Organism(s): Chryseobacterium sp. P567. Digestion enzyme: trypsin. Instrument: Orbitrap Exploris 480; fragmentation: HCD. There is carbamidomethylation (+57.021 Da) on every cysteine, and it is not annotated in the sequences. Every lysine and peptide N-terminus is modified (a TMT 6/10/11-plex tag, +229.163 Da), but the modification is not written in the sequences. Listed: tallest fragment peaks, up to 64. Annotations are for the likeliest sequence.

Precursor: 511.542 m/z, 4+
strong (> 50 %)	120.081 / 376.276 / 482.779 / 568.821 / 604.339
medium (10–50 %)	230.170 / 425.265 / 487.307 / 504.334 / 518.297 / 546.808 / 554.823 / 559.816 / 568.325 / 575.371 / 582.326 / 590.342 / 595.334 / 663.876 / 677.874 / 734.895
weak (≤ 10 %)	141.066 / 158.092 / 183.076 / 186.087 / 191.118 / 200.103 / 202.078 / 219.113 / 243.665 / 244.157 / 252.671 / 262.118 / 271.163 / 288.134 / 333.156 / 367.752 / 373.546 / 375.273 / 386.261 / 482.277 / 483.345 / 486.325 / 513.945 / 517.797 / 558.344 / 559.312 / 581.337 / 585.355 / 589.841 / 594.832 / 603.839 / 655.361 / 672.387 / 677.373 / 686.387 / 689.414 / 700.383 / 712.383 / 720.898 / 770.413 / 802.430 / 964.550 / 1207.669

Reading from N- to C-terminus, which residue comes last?
It is lysine (K).

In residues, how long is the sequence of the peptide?
It has 12 residues.

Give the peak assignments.
y1 +K (376.276) | y2 +Q (504.334) | y2++ (252.671) | y3 +A (575.371) | y4 +N (689.414) | b2++ +FK (367.752) | b3++ +D (425.265) | b4 +D (964.550) | b4++ (482.779) | b5++ +A (518.297) | b6++ +T (568.821) | b7 +A (1207.669) | b7++ (604.339) | b8++ +F (677.874) | b9++ +N (734.895) | b10++ +A (770.413) | y2-H2O (486.325) | y2-NH3 (487.307) | y2-NH3++ (244.157) | y3-NH3 (558.344) | y4-NH3 (672.387) | b6-H2O++ (559.816) | b7-H2O++ (595.334) | NA-CO internal (158.092) | NA internal (186.087) | AF-CO internal (191.118) | AQ internal (200.103) | AF internal (219.113) | FN internal (262.118) | AFN internal (333.156) | immonium F (120.081) | cleaved tag (230.170)

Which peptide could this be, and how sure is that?
FKDDATAFNAQK
Assignment confidence: near certain
Could also be: none in contention

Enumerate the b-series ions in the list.
b2, b3, b4, b5, b6, b7, b8, b9 and b10.

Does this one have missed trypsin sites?
1, on the C-terminal side of K2.

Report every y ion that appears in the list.
y1, y2, y3 and y4.

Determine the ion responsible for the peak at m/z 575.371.
The peak at m/z 575.371 is y3: the last 3 residues (AQK), charge 1+.